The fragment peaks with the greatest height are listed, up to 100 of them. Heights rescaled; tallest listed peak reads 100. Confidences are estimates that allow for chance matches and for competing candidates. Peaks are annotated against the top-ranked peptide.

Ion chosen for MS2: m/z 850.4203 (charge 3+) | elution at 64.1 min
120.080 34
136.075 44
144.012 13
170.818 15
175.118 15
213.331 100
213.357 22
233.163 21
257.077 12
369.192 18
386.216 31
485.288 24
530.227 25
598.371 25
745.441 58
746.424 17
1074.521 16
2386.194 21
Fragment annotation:
175.118,y1 +R
386.216,y3 +PN
485.288,y4 +V
598.371,y5 +I
745.441,y6 +F
369.192,y3-NH3
233.163,a2
530.227,int(PPGYD)
120.080,immonium F
136.075,immonium Y
Call: FLDGHPPGYDLTYNDVFIVPNR, possible, 60%
Precursor neutral mass: 2548.239 Da

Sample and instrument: Species of origin: Mycobacterium tuberculosis. Cells grown statically in Middlebrook 7H9 with OADC, bead-beating lysis, SDS/DTT, 1D SDS-PAGE, in-gel trypsin digestion (fractionated or total load), C18 cleanup; nano-LC C18 with Q Exactive HF, data-dependent top-25 HCD. Sample details: material: cells; medium: Middlebrook 7H9 with OADC; extract: whole-cell lysate, in-gel trypsin digest. Protein digestion was performed with trypsin.